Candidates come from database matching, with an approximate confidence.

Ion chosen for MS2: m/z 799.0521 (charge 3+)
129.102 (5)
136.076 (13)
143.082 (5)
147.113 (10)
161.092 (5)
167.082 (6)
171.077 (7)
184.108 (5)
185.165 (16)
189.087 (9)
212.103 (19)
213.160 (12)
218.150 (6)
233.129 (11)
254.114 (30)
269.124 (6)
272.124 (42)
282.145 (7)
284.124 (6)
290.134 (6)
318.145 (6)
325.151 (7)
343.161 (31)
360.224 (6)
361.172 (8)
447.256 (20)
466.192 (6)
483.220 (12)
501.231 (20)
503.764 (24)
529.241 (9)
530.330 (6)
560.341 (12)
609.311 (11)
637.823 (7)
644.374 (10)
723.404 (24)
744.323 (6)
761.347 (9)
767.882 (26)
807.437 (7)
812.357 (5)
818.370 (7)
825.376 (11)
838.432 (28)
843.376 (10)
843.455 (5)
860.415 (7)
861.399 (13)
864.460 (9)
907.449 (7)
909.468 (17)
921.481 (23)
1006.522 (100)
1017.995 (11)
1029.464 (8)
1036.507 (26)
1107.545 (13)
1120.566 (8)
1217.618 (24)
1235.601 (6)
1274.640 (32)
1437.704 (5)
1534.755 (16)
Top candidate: STTAPTTSNPYGPNPADYLSNVK [near certain, 99%]
Formula: C104H159N27O38
Precursor mass error: +0.2 ppm
Explained intensity: 67%
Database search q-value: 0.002
Source protein: Homocitrate synthase, mitochondrial (LYS21, Q12122)
Measured neutral mass: 2394.134 Da
Residues whose order the peaks leave open: S1-T2, P5-N9, N21-V22
Peaks accounted for:
  129.102 y1-H2O
  136.076 immonium Y
  147.113 y1
  161.092 a2
  171.077 b2-H2O
  184.108 internal NP-CO
  189.087 b2
  212.103 internal NP
  269.124 internal GPN
  272.124 b3-H2O
  284.124 internal PAD
  290.134 b3
  318.145 internal PYG
  343.161 b4-H2O
  360.224 y3
  361.172 b4
  447.256 y4
  501.231 internal PTTSN
  503.764 y9^2
  529.241 internal PYGPN
  560.341 y5
  609.311 y11^2
  637.823 y12^2
  723.404 y6
  767.882 y14^2
  838.432 y7
  861.399 b9
  909.468 y8
  1006.522 y9
  1017.995 y19^2
  1120.566 y10
  1217.618 y11
  1274.640 y12
  1437.704 y13
  1534.755 y14

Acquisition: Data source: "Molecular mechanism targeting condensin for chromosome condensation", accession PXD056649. Sample species: Saccharomyces cerevisiae. Purified proteins crosslinked with BS3 (or EDC/NHS), resolved by SDS-PAGE, bands reduced, alkylated, digested with GluC plus trypsin or trypsin only; EASY-Spray 50 cm C18 nanoLC, Orbitrap Fusion Lumos, high/high MS and MS2 in Orbitrap. Experimental condition: material: recombinant full-length Sgo1 with condensin holo-complex; treatment: BS3 crosslinking; extract: gel band, GluC then trypsin digest. Proteins were proteolysed with trypsin. The peptides were measured on Orbitrap Fusion Lumos.